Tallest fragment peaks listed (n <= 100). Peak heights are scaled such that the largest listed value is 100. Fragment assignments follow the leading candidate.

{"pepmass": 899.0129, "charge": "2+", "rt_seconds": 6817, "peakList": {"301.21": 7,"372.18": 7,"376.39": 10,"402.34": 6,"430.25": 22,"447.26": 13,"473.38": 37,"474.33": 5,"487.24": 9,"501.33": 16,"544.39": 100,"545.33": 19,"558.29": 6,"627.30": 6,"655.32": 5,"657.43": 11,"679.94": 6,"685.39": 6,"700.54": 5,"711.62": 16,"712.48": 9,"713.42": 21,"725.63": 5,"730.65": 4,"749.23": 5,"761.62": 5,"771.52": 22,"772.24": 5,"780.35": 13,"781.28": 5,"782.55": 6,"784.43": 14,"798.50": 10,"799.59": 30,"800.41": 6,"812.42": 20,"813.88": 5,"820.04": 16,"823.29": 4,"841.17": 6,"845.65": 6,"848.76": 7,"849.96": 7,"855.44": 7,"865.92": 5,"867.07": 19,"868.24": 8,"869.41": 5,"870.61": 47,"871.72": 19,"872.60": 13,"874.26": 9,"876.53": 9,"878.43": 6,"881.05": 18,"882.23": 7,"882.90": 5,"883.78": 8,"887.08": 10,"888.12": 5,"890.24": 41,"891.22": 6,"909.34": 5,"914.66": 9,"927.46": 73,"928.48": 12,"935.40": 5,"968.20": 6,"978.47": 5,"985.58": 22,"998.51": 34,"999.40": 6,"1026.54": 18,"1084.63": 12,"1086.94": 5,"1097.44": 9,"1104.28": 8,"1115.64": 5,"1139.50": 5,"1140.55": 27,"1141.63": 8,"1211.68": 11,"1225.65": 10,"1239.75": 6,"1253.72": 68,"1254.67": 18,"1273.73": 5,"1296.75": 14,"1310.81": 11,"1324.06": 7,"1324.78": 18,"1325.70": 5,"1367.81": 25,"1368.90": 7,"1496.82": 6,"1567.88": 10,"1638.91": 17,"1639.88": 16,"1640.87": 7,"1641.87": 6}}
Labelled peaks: 447.26 is y2, 544.39 is y3, 657.43 is y4, 771.52 is y5, 870.61 is y6, 985.58 is y7, 1084.63 is y8, 1310.81 is y10, 1367.81 is y11, 1496.82 is y12, 301.21 is b1, 430.25 is b2, 487.24 is b3, 713.42 is b5, 812.42 is b6, 927.46 is b7, 1026.54 is b8, 1140.55 is b9, 1253.72 is b10, 402.34 is a2, 685.39 is a5, 784.43 is a6, 998.51 is a8, 1225.65 is a10, 890.24 is precursor-H2O++, 545.33 is y3 13C, 871.72 is y6 13C, 928.48 is b7 13C, 1141.63 is b9 13C, 1254.67 is b10 13C, 1368.90 is y11 13C
Best match: [TMT6plex]-AEGPEVDVNLPK[TMT6plex]A
Assignment confidence: 0.99
Other contenders: none close
Mods: a TMT 6/10/11-plex tag on the N-terminus and a TMT 6/10/11-plex tag on K12
Precursor mass error: +1.5 ppm
Backbone bonds with an ion: 10 of 12
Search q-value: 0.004
Protein match: Neuroblast differentiation-associated protein AHNAK (AHNAK, Q09666)
Organism: Homo sapiens
Specificity: one end was not made by the enzyme

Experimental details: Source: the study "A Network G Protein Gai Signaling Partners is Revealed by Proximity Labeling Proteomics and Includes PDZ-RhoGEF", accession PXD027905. In terms of species, the sample is from Homo sapiens. Proteolytic enzyme: trypsin. Fragmentation was carried out by CID, with Orbitrap Fusion as the instrument. Fragments were measured at unit resolution, so match them within 0.5 m/z.